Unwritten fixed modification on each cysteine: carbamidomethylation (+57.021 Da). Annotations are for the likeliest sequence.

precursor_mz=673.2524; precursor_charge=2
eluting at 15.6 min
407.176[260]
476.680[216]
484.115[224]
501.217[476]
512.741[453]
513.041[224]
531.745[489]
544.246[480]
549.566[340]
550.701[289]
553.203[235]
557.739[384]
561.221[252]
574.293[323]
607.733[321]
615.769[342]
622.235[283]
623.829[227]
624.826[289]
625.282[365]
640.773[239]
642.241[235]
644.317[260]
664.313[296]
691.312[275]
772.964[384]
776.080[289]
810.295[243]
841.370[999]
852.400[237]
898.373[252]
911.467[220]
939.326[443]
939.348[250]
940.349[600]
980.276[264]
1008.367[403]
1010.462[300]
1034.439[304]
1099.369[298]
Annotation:
553.203  b5
810.295  b7 +EQ
939.348  b8 +E
1099.369  b9 +C
841.370  b8-H3PO4
557.739  b10-H3PO4^2
Matches:
  KAS(+79.97)GEEQECLD, probability 99%
Molecular formula: C49H81N14O26PS
Share of listed intensity explained: 18%
Bond coverage: 4 of 10
Species: Homo sapiens
Measured neutral mass: 1344.490 Da

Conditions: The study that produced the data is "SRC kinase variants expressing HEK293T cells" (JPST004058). The sample originates from Homo sapiens. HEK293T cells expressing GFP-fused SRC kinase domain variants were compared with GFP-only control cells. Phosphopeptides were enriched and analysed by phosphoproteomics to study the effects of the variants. Conditions of this sample: strain: HEK293T; material: cell lysate; extract: TiO2 phosphopeptide enrichment. The protein sample was treated with trypsin for digestion.